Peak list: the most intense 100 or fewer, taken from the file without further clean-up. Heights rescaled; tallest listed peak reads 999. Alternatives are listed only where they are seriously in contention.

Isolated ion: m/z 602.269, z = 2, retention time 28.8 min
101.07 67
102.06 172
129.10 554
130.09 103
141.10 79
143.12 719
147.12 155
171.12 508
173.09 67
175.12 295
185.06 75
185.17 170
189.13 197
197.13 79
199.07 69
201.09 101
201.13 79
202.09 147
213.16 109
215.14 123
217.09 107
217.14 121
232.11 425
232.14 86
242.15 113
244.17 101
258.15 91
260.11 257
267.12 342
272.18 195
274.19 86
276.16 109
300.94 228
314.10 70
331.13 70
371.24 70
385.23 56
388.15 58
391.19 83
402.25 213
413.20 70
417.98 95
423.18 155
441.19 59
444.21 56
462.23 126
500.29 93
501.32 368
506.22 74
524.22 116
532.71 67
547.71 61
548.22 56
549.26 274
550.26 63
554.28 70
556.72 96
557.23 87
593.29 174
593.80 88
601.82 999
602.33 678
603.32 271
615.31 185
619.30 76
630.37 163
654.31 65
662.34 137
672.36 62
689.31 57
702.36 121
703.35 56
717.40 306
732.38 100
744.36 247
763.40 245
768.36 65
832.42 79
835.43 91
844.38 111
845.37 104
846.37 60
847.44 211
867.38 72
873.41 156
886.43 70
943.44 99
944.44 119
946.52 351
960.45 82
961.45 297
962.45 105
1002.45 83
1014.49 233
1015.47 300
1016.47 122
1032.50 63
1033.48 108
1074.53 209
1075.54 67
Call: SNEEEDEVPR (highly likely, 90%)
Modified residues: none
Chemical formula: C47H74N14O23
Monoisotopic mass: 1202.5051 Da
Cleavages seen: 8 of 9
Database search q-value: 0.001
Source protein: Probable DNA-directed RNA polymerase subunit delta (rpoE, A0AAW9JTI0)
Residues: 94-103
Taxon: Carnobacterium maltaromaticum
Peptide ends: one end was not made by the enzyme
Residues the ladder does not order: S1-N2
Labelled peaks:
175.12,y1 +R
272.18,y2 +P
371.24,y3 +V
500.29,y4 +E
615.31,y5 +D
744.36,y6 +E
873.41,y7 +E
1002.45,y8 +E
202.09,b2 +SN
331.13,b3 +E
185.06,b2-NH3
314.10,b3-NH3
102.06,E immonium

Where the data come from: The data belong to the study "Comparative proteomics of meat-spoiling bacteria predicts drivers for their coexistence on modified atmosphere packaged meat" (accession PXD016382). Recorded for this sample: material: bacterial cells; medium: meat simulation medium; time: exponential growth phase. Protein digestion was performed with trypsin. The fragmentation method was HCD, and the measurements were made on Q Exactive HF-X.